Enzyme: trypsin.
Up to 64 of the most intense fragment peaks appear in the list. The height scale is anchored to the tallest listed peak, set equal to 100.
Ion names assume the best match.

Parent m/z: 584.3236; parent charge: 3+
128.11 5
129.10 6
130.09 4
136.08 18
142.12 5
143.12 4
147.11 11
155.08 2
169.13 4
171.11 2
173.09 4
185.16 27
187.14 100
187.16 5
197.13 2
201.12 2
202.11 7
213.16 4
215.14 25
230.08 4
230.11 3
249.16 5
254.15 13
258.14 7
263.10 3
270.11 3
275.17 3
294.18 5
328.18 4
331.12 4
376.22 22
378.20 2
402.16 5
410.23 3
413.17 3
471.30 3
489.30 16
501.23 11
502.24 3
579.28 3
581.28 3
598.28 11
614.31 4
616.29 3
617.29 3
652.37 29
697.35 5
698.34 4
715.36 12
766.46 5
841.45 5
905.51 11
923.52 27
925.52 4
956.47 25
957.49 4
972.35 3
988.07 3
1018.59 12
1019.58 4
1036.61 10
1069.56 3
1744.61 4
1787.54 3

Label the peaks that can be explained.
147.11 = y1+ +K, 275.17 = y2+ +Q, 376.22 = y3+ +T, 489.30 = y4+ +L, 652.37 = y5+ +Y, 923.52 = y8+ +GTL, 1036.61 = y9+ +L, 215.14 = b2+ +TI, 616.29 = b6+, 715.36 = b7+ +V, 129.10 = y1-H2O+, 130.09 = y1-NH3+, 258.14 = y2-NH3+, 471.30 = y4-H2O+, 905.51 = y8-H2O+, 1018.59 = y9-H2O+, 1019.58 = y9-NH3+, 197.13 = b2-H2O+, 598.28 = b6-H2O+, 697.35 = b7-H2O+, 698.34 = b7-NH3+, 187.14 = a2+, 143.12 = internal LG-CO, 155.08 = internal AT-H2O, 171.11 = internal LG, 173.09 = internal AT, 185.16 = internal VL-CO, 213.16 = internal VL, 230.08 = internal DN, 230.11 = internal TQ, 331.12 = internal TDN, 402.16 = internal ATDN, 136.08 = Imm-Y

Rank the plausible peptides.
TIATDNVLGTLYLTQK
Certainty: 99%
Close rivals: n/a

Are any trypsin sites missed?
None present.

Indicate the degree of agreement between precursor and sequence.
Calc. m/z 584.3244, error -1.3 ppm.